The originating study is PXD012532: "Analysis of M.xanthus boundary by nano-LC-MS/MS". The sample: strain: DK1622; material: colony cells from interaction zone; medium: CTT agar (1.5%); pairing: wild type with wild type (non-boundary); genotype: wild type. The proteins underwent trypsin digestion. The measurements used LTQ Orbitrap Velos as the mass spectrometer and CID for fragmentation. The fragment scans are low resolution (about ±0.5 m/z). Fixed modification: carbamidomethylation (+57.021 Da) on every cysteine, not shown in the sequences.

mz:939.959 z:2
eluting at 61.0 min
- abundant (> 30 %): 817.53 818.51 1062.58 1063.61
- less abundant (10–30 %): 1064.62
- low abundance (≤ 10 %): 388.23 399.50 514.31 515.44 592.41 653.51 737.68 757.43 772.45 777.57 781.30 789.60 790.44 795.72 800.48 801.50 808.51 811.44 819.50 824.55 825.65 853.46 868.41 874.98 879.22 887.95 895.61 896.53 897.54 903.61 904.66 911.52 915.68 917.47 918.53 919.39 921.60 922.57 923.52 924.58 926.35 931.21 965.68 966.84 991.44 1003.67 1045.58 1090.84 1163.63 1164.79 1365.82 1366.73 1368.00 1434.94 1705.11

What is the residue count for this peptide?
16 residues in total.

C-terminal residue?
Arginine, i.e. R.

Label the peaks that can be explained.
817.53: y7, 1062.58: b9, 1063.61: b9 isotope, 818.51: y7 isotope, 514.31: b4, 1365.82: y12, 1366.73: y12 isotope, 388.23: y3, 1045.58: b9-NH3, 789.60: b6, 515.44: b4 isotope, 790.44: b6 isotope

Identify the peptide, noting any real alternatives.
LREDFQSADPQFGNVR
Match confidence: 99%

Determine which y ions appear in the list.
y3, y7 and y12.

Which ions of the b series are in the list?
b4, b6 and b9.